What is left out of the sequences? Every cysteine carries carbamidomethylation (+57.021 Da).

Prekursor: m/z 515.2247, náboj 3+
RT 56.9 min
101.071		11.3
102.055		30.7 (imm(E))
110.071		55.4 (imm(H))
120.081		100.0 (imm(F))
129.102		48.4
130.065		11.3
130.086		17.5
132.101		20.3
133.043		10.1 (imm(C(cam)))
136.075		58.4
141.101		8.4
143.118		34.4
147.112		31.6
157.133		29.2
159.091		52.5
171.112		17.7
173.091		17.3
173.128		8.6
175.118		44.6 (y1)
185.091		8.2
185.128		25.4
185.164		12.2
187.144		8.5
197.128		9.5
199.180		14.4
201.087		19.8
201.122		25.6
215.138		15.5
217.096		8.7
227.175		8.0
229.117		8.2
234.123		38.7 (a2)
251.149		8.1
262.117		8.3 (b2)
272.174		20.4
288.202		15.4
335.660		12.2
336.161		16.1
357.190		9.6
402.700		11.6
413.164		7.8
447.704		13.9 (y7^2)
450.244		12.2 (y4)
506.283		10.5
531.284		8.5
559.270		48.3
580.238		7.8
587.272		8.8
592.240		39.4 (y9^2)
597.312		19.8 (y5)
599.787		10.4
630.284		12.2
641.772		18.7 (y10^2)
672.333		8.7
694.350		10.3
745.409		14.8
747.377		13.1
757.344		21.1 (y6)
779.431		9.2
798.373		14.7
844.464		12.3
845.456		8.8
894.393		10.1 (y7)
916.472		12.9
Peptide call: NFVCEHCFGAFR (99%)
Chemical formula: C68H94N20O18S2; Error: +1.7 ppm; Matched intensity: 33%; Bonds covered: 7 of 11; Order not fixed by the main ion series: N1-F2, C4-E5, G9-F11

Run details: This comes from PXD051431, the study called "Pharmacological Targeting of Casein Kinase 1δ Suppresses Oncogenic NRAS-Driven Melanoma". Taxon: Homo sapiens. Experimental condition: material: cells; treatment: bait: FLAG-S-USP46; extract: tandem affinity purification (anti-FLAG then S-protein). The protease used was trypsin. Measured on Q Exactive (HCD).